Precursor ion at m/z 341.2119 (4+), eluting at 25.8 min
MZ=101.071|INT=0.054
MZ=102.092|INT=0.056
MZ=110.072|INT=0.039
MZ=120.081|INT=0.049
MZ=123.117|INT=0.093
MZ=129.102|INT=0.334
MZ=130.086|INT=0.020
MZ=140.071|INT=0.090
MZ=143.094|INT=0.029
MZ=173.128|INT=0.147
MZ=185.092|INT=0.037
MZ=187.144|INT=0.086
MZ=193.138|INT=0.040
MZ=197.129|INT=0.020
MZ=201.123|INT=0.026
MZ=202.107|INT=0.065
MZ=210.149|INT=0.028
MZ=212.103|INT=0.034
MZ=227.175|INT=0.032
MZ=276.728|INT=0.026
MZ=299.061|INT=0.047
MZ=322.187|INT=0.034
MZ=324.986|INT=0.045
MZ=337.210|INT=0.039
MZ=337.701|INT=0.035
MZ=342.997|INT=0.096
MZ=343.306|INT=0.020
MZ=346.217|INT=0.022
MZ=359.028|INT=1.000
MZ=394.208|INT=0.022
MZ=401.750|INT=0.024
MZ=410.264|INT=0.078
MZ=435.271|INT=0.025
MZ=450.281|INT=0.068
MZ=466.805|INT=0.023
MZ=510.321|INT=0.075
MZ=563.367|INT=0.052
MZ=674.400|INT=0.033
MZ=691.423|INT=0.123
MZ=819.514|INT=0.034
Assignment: QTLSLKQLFRK - almost certain
Share of listed intensity explained: 33%
Bond coverage: 6 of 10
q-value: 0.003
From protein: Structural maintenance of chromosomes protein 3 (SMC3, Q9UQE7)
Location: 958-968
Taxon: Homo sapiens
Observed mass: 1360.818 Da
Order not shown by the fragments: Q1-L3, F9-K11
Peak assignments: 101.071: a1; 120.081: immonium F; 129.102: y1-H2O; 130.086: y1-NH3; 212.103: b2-H2O; 337.701: y5-NH3^2+; 346.217: y5^2+; 401.750: y6-NH3^2+; 410.264: y6^2+; 450.281: y3; 466.805: y7^2+; 510.321: y8^2+; 563.367: y4; 674.400: y5-NH3; 691.423: y5; 819.514: y6

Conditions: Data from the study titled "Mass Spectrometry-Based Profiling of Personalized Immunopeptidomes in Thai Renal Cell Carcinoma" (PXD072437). Taxonomy: Homo sapiens. Experimental condition: material: kidney tumour tissue; clinical group: renal cell carcinoma; extract: HLA class I immunopeptides (W6/32 immunoprecipitation); fraction: 5. Note that the peptides were measured with no protease digestion. Spectrometer: Q Exactive HF.